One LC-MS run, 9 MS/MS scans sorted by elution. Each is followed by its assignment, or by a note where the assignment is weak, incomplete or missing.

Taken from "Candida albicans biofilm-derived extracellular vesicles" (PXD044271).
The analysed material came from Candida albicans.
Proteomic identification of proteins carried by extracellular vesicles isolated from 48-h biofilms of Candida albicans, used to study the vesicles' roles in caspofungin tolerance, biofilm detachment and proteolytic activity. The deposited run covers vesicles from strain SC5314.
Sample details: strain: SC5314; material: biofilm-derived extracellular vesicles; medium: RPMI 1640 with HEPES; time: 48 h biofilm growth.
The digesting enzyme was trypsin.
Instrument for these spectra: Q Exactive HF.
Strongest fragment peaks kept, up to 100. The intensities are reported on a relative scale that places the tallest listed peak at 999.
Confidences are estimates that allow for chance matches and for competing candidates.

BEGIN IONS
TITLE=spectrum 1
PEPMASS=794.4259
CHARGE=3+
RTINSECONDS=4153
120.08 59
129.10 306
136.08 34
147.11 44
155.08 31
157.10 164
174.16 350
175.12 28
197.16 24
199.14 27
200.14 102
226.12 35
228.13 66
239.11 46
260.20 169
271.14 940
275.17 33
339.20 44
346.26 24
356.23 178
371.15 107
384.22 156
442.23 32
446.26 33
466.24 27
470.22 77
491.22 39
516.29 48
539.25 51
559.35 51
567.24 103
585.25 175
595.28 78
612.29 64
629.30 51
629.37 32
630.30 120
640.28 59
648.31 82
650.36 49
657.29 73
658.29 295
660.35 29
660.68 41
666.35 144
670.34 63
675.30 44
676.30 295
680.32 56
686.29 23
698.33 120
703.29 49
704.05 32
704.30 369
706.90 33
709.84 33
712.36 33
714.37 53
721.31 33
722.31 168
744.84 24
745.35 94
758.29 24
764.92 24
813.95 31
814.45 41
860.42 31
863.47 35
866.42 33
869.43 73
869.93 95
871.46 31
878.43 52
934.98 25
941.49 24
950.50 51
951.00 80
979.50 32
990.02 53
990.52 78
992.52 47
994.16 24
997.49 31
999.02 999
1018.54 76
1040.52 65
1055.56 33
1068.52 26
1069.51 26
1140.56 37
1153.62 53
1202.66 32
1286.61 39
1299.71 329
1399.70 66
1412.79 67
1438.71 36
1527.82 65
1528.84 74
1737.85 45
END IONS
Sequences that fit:
- GVNLPGTDVDLPALSEKDIADIK picked at isotope +1 | 99%
Modified residues: none; Monoisotopic mass: 2379.2533 Da; Taxon: Candida albicans
Fragment ions: 147.11 [y1], 260.20 [y2], 446.26 [y4], 559.35 [y5], 1018.54 [y9], 1202.66 [y11], 1299.71 [y12], 650.36 [y12(2+)], 1412.79 [y13], 706.90 [y13(2+)], 1527.82 [y14], 813.95 [y15(2+)], 871.46 [y16(2+)], 950.50 [y18(2+)], 999.02 [y19(2+)], 1055.56 [y20(2+)], 704.05 [y20(3+)], 157.10 [b2], 271.14 [b3], 384.22 [b4], 941.49 [y18-H2O(2+)], 990.02 [y19-H2O(2+)], 990.52 [y19-NH3(2+)], 129.10 [a2], 356.23 [a4], 155.08 [int. PG], 200.14 [int. NL-CO], 228.13 [int. NL], 371.15 [int. PGTD], 470.22 [int. PGTDV], 585.25 [int. PGTDVD], 814.45 [y15(2+) M+1], 951.00 [y18(2+) M+1], 1528.84 [y14 M+1]

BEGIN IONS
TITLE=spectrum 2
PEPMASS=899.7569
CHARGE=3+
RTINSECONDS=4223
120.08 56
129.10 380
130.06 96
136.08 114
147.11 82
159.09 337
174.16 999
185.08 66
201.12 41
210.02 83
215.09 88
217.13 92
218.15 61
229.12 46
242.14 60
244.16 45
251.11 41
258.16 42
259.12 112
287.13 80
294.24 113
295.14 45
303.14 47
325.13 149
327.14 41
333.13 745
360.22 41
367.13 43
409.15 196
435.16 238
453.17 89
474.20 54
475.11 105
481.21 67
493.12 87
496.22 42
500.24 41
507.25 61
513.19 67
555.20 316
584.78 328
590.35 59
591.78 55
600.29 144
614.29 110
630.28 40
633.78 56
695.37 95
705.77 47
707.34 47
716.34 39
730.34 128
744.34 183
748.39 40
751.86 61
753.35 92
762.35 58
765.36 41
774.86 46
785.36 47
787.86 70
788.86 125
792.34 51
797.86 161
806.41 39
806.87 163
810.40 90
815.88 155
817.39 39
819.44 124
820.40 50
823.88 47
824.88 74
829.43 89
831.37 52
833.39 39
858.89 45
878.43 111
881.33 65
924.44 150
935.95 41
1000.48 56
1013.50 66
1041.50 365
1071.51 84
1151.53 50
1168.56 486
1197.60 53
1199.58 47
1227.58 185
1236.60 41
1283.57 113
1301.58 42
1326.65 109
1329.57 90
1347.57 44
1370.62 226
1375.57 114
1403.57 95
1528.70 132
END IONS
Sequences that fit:
- VELIHDGNYWVSDPFNDSFTAAAK picked at isotope +1 | 99%
Modified residues: none; Monoisotopic mass: 2695.2554 Da; Taxon: Candida albicans
Fragment ions: 147.11 [y1], 218.15 [y2], 360.22 [y4], 695.37 [y7], 810.40 [y8], 924.44 [y9], 1071.51 [y10], 1168.56 [y11], 584.78 [y11(2+)], 1283.57 [y12], 1370.62 [y13], 229.12 [b2], 878.43 [b8], 1041.50 [b9], 1227.58 [b10], 614.29 [b10(2+)], 1326.65 [b11], 707.34 [b12(2+)], 1528.70 [b13], 129.10 [y1-H2O], 1151.53 [y11-NH3], 633.78 [y12-NH3(2+)], 201.12 [a2], 1013.50 [a9], 1199.58 [a10], 474.20 [int. DPFN], 120.08 [Imm-F], 136.08 [Imm-Y], 159.09 [Imm-W]

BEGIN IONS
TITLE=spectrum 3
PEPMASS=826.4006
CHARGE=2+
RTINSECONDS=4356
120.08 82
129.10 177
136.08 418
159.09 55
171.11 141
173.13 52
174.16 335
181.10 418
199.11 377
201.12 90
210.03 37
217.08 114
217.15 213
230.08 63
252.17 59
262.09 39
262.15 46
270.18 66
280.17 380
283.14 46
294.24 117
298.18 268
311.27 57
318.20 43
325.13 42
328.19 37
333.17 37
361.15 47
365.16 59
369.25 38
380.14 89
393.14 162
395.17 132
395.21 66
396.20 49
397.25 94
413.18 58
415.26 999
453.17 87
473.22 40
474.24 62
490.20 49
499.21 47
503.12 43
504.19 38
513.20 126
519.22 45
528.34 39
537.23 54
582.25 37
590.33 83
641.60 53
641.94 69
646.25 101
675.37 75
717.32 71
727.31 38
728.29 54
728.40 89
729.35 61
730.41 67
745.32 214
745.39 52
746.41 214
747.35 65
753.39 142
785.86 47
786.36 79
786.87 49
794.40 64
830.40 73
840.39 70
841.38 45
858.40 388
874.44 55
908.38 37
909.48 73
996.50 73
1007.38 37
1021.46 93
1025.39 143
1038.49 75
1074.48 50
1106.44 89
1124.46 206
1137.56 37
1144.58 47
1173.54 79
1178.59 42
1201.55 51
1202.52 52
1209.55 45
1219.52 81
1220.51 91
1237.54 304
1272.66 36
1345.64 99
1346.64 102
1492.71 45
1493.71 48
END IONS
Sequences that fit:
- TDYPGTENM[Oxidation]VIPTVV | 98%
Modified residues: oxidation on M9; Monoisotopic mass: 1650.7811 Da; Precursor error: +3.4 ppm; Taxon: Candida albicans; Cleavage: one end was not made by the enzyme
Fragment ions: 217.15 [y2], 318.20 [y3], 415.26 [y4], 528.34 [y5], 1272.66 [y12], 217.08 [b2], 380.14 [b3], 1025.39 [b9], 1124.46 [b10], 1237.54 [b11], 397.25 [y4-H2O], 1007.38 [b9-H2O], 1106.44 [b10-H2O], 1173.54 [b11-CH4SO], 1219.52 [b11-H2O], 1220.51 [b11-NH3], 1209.55 [a11], 280.17 [int. PTV-H2O], 298.18 [int. PTV], 361.15 [int. NM[Oxidation]V], 474.24 [int. NM[Oxidation]VI], 490.20 [int. ENM[Oxidation]V], 499.21 [int. PGTEN], 646.25 [int. PGTENM[Oxidation]], 136.08 [Imm-Y]

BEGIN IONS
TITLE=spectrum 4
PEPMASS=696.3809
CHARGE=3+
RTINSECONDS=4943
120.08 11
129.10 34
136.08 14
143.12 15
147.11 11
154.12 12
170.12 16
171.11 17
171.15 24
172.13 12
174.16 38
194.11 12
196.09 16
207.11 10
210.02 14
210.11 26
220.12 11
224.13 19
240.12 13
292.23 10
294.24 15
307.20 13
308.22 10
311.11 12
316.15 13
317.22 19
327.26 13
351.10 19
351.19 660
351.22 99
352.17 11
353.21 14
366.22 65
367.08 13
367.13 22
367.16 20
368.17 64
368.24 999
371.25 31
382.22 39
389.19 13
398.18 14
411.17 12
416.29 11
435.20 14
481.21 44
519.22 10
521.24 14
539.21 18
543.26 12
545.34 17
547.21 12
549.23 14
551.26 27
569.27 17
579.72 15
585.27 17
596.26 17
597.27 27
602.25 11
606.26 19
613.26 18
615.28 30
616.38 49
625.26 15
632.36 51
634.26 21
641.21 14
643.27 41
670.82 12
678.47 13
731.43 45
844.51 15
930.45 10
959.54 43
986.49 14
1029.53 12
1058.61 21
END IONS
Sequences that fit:
- GLSPSVEPYVVDLVSEVAVK | 90%
Modified residues: none; Monoisotopic mass: 2086.1198 Da; Precursor error: +0.5 ppm; Taxon: Candida albicans; Cleavage: one end was not made by the enzyme
Fragment ions: 147.11 [y1], 317.22 [y3], 416.29 [y4], 632.36 [y6], 731.43 [y7], 844.51 [y8], 959.54 [y9], 1058.61 [y10], 171.11 [b2], 930.45 [b9], 1029.53 [b10], 129.10 [y1-H2O], 143.12 [a2], 136.08 [Imm-Y]

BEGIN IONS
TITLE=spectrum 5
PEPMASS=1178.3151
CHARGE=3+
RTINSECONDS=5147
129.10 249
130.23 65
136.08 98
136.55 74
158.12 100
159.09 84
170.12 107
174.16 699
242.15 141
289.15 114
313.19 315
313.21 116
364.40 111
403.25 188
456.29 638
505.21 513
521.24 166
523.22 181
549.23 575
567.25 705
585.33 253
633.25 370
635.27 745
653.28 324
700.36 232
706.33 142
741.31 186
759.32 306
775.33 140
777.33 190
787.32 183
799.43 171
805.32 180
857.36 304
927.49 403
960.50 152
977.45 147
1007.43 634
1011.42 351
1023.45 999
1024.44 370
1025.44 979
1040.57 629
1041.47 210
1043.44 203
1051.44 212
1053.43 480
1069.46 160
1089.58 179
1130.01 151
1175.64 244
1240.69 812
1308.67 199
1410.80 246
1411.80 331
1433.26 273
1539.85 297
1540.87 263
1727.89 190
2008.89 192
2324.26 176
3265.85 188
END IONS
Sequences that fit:
- IQALQLGLALRDEVNDLEGAGITVIQVDEPAIR picked at isotope +3 | 80%
- IQALQLGLALRDEVN[Deamidated]DLEGAGITVIQVDEPAIR picked at isotope +2 | 5%
The 1 Da shift has two readings: isotope or deamidation.
Taxon: Candida albicans
Fragment ions for the first candidate: 456.29 [y4], 585.33 [y5], 700.36 [y6], 799.43 [y7], 927.49 [y8], 1040.57 [y9], 1240.69 [y11], 1410.80 [y13], 242.15 [b2], 313.19 [b3]

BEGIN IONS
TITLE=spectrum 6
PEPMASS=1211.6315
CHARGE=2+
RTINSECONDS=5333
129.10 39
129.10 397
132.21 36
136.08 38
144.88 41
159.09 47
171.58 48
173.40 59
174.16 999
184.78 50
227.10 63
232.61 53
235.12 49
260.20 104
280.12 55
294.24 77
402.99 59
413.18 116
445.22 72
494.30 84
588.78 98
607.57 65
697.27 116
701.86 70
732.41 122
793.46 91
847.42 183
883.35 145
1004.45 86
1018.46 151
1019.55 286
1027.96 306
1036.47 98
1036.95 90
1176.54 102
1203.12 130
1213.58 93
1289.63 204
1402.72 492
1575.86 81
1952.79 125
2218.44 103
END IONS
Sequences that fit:
- RVFITDDAEELIPEWLSFIK picked at isotope +1 | 90%
Modified residues: none; Monoisotopic mass: 2420.2628 Da; Taxon: Candida albicans
Fragment ions: 260.20 [y2], 494.30 [y4], 793.46 [y6], 1019.55 [y8], 732.41 [b6], 847.42 [b7], 1176.54 [b10], 588.78 [b10(2+)], 1289.63 [b11], 1402.72 [b12], 701.86 [b12(2+)], 129.10 [y1-H2O], 413.18 [int. PEW], 159.09 [Imm-W]

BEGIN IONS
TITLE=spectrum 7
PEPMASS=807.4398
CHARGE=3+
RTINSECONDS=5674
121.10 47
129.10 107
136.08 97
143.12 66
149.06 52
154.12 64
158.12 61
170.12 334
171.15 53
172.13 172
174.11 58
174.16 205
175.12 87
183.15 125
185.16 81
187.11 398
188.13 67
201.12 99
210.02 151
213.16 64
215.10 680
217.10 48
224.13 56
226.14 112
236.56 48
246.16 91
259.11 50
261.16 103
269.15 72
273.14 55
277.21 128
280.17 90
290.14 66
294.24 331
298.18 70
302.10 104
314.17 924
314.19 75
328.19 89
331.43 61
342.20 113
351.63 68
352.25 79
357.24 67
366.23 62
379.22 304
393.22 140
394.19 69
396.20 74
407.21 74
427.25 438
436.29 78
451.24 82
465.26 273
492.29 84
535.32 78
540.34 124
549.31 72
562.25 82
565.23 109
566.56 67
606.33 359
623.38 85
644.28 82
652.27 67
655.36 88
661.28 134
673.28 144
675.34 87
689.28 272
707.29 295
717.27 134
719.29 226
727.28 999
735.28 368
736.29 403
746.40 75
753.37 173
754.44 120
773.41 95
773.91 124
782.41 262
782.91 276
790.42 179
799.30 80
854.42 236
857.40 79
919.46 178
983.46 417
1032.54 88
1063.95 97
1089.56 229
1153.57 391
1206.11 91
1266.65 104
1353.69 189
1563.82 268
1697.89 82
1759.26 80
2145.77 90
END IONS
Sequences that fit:
- DVVLLDVTPLSLGIETM[Oxidation]GGVFAR picked at isotope +2 | 99%
Modified residues: oxidation on M17; Monoisotopic mass: 2417.2876 Da; Taxon: Candida albicans
Fragment ions: 175.12 [y1], 246.16 [y2], 393.22 [y3], 492.29 [y4], 549.31 [y5], 606.33 [y6], 753.37 [y7], 854.42 [y8], 983.46 [y9], 1153.57 [y11], 1266.65 [y12], 1353.69 [y13], 1563.82 [y15], 782.41 [y15(2+)], 215.10 [b2], 314.17 [b3], 427.25 [b4], 540.34 [b5], 655.36 [b6], 754.44 [b7], 790.42 [y8-CH4SO], 919.46 [y9-CH4SO], 1032.54 [y10-CH4SO], 1089.56 [y11-CH4SO], 773.41 [y15-H2O(2+)], 187.11 [a2], 280.17 [int. VTP-H2O], 298.18 [int. VTP], 328.19 [int. LDV], 342.20 [int. LLD], 773.91 [y15-H2O(2+) M+1], 782.91 [y15(2+) M+1]

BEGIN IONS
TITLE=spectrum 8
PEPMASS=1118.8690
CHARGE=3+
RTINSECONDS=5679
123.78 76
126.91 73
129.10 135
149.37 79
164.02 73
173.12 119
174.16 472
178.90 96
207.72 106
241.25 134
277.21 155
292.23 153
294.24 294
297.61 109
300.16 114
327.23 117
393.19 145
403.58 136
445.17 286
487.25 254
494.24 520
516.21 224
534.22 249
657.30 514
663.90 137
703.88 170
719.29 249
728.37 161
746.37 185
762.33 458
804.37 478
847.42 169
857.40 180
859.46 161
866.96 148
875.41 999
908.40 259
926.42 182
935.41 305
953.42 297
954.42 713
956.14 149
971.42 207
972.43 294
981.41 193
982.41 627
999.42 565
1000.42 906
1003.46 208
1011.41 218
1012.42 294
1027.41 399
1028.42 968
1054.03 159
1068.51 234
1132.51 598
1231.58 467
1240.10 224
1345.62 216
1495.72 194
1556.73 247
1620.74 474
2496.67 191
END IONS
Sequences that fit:
- EFADALDIPFLETSALSSTNVEQAFYTM[Oxidation]AR picked at isotope +1 | 90%
Modified residues: oxidation on M28; Monoisotopic mass: 3352.5809 Da; Taxon: Candida albicans
Fragment ions: 393.19 [y3], 494.24 [y4], 657.30 [y5], 804.37 [y6], 1003.46 [y8], 1132.51 [y9], 1231.58 [y10], 1345.62 [y11], 1620.74 [y14], 1240.10 [y22(2+)], 534.22 [b5], 762.33 [b7], 875.41 [b8], 1068.51 [y9-CH4SO], 1556.73 [y14-CH4SO], 445.17 [b4-H2O], 516.21 [b5-H2O], 857.40 [b8-H2O], 847.42 [a8], 300.16 [int. DAL], 487.25 [int. PFLE]

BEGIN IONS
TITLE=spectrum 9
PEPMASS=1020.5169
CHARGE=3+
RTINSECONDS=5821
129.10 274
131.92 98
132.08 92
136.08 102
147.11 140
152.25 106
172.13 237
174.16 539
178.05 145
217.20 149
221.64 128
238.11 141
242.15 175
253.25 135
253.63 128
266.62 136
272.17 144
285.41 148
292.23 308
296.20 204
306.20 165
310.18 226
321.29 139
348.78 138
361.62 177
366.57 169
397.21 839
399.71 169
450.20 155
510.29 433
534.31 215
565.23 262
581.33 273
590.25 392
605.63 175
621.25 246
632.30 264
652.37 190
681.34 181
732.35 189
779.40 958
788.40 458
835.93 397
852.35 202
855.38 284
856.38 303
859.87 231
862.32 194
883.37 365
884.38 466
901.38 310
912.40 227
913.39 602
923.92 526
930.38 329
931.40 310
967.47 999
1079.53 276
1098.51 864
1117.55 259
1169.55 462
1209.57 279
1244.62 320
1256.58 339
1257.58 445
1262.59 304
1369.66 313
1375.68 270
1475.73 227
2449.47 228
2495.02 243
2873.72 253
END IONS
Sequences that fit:
- LQSEFDEGKDLIVTIISAMGEEAAISYK picked at isotope +2 | 99%
Modified residues: none; Monoisotopic mass: 3056.5264 Da; Taxon: Candida albicans
Fragment ions: 147.11 [y1], 310.18 [y2], 397.21 [y3], 510.29 [y4], 581.33 [y5], 652.37 [y6], 967.47 [y9], 1098.51 [y10], 1169.55 [y11], 1256.58 [y12], 1369.66 [y13], 242.15 [b2], 1262.59 [b11], 1375.68 [b12], 788.40 [b14(2+)], 129.10 [y1-H2O], 779.40 [b14-H2O(2+)], 835.93 [b15-H2O(2+)], 136.08 [Imm-Y], 1257.58 [y12 M+1]